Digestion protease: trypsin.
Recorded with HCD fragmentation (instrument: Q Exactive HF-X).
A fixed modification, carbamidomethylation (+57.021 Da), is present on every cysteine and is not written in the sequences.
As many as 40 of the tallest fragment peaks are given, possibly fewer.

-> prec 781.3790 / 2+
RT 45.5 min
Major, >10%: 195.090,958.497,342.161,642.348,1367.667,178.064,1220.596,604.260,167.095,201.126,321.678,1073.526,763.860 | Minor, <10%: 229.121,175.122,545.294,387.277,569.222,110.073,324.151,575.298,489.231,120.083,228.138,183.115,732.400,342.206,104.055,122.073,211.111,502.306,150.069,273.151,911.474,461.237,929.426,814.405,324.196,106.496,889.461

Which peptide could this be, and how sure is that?
GHFFDPETEDVIR
Conf.: very strong

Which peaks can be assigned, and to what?
110.073  imm(H)
120.083  imm(F)
167.095  a2
175.122  y1
195.090  b2
324.151  b3-H2O
342.161  b3
387.277  y3
461.237  a4
489.231  b4
502.306  y4
604.260  b5
732.400  y6
958.497  y8
1073.526  y9
1220.596  y10
1367.667  y11